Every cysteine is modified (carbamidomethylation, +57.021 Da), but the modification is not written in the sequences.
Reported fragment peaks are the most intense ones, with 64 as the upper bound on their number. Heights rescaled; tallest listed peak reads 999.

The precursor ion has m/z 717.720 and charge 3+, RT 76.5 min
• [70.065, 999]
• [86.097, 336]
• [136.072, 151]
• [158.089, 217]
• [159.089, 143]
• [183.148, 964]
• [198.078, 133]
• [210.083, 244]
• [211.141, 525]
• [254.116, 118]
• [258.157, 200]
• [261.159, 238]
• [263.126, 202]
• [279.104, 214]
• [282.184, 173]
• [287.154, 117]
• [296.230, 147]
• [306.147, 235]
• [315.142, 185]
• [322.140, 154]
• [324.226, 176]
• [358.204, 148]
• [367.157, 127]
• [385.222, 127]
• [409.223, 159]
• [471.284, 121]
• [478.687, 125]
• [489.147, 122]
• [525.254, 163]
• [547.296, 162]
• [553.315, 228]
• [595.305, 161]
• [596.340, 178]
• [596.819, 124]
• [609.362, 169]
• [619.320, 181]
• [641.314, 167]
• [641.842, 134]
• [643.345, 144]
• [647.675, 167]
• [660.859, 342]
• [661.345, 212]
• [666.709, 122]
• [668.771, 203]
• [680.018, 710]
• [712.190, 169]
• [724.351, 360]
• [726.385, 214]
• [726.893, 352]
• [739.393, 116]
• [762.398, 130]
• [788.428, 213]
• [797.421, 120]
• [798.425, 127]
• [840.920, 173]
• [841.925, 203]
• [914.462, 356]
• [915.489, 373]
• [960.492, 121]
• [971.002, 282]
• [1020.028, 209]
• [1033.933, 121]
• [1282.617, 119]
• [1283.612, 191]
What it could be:
- IPLFSAAGLPHSEIAAQICR (prob. 0.90)
Calculated monoisotopic mass: 2150.1306 Da
Source protein: V-type proton ATPase subunit (L484_006060, W9QL95)
Protein positions: 241-260
Precursor neutral mass: 2150.138 Da
Residues the ladder does not order: G8-L9, P10-S12, I14-A16, Q17-R20
Peak annotations: 70.065 Imm-P; 86.097 Imm-L/I; 183.148 a(2); 211.141 b(2); 296.230 a(3); 324.226 b(3); 596.340 b(12)++; 641.314 y(11)++; 647.675 y(18)+++; 660.859 b(13)++; 680.018 y(19)+++; 726.385 y(13)++; 726.893 y(13)++ isotope; 788.428 b(16)++; 797.421 y(15)++; 840.920 y(16)++; 914.462 y(17)++; 960.492 y(8); 971.002 y(18)++

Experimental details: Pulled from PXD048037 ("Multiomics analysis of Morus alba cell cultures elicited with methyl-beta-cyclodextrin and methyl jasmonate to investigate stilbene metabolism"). The sample was obtained from Morus alba. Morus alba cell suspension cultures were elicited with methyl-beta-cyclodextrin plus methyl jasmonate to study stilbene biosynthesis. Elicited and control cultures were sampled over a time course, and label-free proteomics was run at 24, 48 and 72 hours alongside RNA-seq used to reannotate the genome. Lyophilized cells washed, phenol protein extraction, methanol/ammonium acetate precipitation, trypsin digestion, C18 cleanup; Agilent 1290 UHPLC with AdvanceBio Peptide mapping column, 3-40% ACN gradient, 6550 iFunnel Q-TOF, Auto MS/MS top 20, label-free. Sample details: material: suspension culture cells; extract: total protein, phenol extraction, tryptic digest; treatment: control (unelicited); time: 72 h. The digesting enzyme was trypsin. The spectra come from 6550 iFunnel Q-TOF LC/MS, and fragmentation was by CID.